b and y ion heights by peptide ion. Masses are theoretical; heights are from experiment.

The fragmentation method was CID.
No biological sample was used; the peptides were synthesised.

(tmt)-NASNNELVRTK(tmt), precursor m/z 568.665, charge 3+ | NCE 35
188.642; 20 <y1++> / 239.165; 20 <y2++>
317.216; 40 <y3++> / 344.213; 160 <b1>
366.750; 60 <y4++> / 376.276; 390 <y1>
415.250; 250 <b2> / 423.292; 999 <y5++>
477.323; 559 <y2> / 487.813; 90 <y6++>
502.282; 140 <b3> / 544.835; 120 <y7++>
601.856; 70 <y8++> / 614.336; 270 <b9++>
616.325; 689 <b4> / 633.424; 100 <y3>
645.372; 280 <y9++> / 664.860; 70 <b10++>
680.891; 549 <y10++> / 730.368; 250 <b5>
732.493; 50 <y4> / 845.577; 40 <y5>
859.411; 609 <b6> / 972.495; 170 <b7>
974.620; 20 <y6> / 1071.563; 60 <b8>
1088.662; 30 <y7> / 1202.705; 10 <y8>

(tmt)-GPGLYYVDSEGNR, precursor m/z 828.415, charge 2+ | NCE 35
287.192; 60 <b1> / 346.183; 140 <y3>
441.266; 40 <b3> / 475.226; 20 <y4>
554.350; 120 <b4> / 562.258; 839 <y5>
677.285; 60 <y6> / 685.323; 30 <y12++>
717.413; 160 <b5> / 776.353; 60 <y7>
880.477; 170 <b6> / 939.417; 100 <y8>
979.545; 140 <b7> / 1094.572; 999 <b8>
1102.480; 140 <y9> / 1181.604; 30 <b9>
1215.564; 20 <y10> / 1272.585; 20 <y11>
1310.647; 170 <b10> / 1367.668; 20 <b11>
1369.638; 140 <y12> / 1481.711; 70 <b12>

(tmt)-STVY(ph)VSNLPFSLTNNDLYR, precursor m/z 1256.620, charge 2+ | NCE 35
418.250; 30 <b2> / 451.266; 140 <y3>
517.318; 80 <b3> / 548.275; 10 <y9++>
566.293; 20 <y4> / 680.336; 110 <y5>
760.348; 110 <b4> / 794.379; 80 <y6>
859.416; 160 <b5> / 895.427; 190 <y7>
946.448; 30 <b6> / 1008.511; 90 <y8>
1047.998; 20 <y17++> / 1060.491; 210 <b7>
1095.543; 200 <y9> / 1098.522; 10 <y18++>
1173.575; 679 <b8> / 1242.611; 30 <y10>
1270.628; 10 <b9> / 1339.664; 999 <y11>
1417.697; 90 <b10> / 1452.748; 180 <y12>
1566.791; 80 <y13> / 1617.813; 10 <b12>
1653.823; 250 <y14> / 1752.891; 70 <y15>
1832.903; 30 <b14> / 1946.946; 20 <b15>
1995.921; 60 <y16>